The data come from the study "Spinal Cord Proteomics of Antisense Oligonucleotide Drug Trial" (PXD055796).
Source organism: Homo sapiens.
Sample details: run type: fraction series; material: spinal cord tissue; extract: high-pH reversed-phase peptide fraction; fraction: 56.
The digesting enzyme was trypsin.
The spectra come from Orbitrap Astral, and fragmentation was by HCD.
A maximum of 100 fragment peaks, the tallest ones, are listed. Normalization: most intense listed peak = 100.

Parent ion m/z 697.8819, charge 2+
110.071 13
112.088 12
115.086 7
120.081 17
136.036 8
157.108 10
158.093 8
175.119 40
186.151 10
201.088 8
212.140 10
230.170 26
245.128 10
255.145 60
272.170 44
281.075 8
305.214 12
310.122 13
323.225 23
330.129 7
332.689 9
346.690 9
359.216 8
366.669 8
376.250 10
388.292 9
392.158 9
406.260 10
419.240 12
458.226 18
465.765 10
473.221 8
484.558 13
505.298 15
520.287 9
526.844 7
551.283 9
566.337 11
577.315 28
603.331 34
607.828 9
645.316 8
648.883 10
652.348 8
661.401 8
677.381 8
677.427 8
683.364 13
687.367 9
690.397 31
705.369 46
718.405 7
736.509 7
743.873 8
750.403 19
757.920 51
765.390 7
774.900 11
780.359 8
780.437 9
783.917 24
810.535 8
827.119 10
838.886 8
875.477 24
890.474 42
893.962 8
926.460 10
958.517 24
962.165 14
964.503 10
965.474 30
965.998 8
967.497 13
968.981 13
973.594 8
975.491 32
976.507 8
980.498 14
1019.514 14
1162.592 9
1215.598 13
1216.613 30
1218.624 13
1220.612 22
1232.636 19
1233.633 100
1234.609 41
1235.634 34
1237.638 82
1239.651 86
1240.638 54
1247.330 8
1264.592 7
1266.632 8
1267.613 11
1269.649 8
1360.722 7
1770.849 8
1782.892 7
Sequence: (tmtpro)-AEAELGTFPR [0.99]
PTMs: a TMTpro tag on the N-terminus; Bond coverage: 8 of 9; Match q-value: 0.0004; Source protein: Biogenesis of lysosome-related organelles complex 1 subunit 4 (BLOC1S4, Q9NUP1); Residues: 159-168; Protein's organism: Homo sapiens; Residues whose order the peaks leave open: A3-E4
Identified fragments: immonium R-17 = 112.088, immonium F = 120.081, y1-18 = 157.108, y1-17 = 158.093, y1 = 175.119, y2-17 = 255.145, y2 = 272.170, whole tag = 305.214, internal-EAE = 330.129, b1 = 376.250, y3 = 419.240, b2 = 505.298, y4 = 520.287, y5 = 577.315, a4 = 677.381, b4-18 = 687.367, y6 = 690.397, b4 = 705.369, b6 = 875.477, y8 = 890.474, b7-18 = 958.517, y9 = 1019.514